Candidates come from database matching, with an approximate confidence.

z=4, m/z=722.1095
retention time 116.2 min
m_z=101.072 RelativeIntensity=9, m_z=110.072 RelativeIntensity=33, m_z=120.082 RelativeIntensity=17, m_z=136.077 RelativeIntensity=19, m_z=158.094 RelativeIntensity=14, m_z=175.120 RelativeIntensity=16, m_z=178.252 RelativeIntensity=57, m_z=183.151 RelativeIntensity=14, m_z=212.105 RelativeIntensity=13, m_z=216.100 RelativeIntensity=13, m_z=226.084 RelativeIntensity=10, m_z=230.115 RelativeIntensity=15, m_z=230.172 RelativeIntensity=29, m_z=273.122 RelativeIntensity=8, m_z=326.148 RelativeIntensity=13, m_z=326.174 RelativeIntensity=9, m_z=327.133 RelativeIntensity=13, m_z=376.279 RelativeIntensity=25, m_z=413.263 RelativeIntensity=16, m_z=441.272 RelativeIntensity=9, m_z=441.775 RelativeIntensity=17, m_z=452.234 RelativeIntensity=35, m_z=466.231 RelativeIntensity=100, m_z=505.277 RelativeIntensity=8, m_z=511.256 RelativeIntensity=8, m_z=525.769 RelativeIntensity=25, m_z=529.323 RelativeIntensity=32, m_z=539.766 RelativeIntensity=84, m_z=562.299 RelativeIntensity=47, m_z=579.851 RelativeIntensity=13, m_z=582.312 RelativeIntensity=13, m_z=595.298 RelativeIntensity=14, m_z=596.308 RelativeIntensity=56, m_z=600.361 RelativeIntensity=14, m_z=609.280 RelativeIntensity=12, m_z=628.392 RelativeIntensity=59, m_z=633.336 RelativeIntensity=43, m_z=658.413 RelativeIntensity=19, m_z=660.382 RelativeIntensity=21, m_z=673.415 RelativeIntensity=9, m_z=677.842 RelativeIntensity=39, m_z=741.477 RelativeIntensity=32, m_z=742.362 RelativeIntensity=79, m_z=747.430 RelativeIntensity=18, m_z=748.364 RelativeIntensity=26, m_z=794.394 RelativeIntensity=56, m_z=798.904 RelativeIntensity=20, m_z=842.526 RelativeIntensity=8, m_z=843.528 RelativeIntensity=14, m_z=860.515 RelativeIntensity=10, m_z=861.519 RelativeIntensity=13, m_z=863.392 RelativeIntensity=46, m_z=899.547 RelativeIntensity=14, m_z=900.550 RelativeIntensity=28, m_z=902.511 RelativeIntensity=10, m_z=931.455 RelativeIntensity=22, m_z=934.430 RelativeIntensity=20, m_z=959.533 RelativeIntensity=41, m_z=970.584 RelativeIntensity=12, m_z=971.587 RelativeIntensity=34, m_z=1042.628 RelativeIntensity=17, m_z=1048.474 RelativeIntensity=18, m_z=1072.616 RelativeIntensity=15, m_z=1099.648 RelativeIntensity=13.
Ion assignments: 175.120 = y1, 505.277 = y5, 562.299 = y6, 633.336 = y7, 748.364 = y8, 863.392 = y9, 934.430 = y10, 1048.474 = y11, 595.298 = b3, 794.394 = b5, 931.455 = b6, 466.231 = b6^2, 539.766 = b7^2, 596.308 = b8^2, 677.842 = b9^2, 742.362 = b10^2, 798.904 = b11^2, 158.094 = y1-NH3, 212.105 = internal GAT-H2O, 230.115 = internal GAT, 101.072 = Imm-Q, 110.072 = Imm-H, 120.082 = Imm-F, 136.077 = Imm-Y, 230.172 = tag ion
Sequence: (tmt)-YSDQAHFIYELLQNADDAGATSAR
Probability: 0.99
PTMs: a TMT 6/10/11-plex tag on the N-terminus
Elemental formula: C123[13C]4H190N33[15N]O43
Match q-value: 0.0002
From protein: Superfamily I DNA/RNA helicase (Dhaf_0634, B8FV53)
Residues: 39-62
Observed mass: 2884.409 Da
Order not fixed by the main ion series: Y1-D3, Q4-A5, L12-Q13, A20-A23

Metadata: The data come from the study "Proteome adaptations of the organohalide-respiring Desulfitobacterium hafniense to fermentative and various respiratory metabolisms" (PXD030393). Sample: Desulfitobacterium hafniense DCB-2. The peptides come from proteins digested with trypsin. MS2 spectra: HCD, acquired on Orbitrap Fusion Lumos.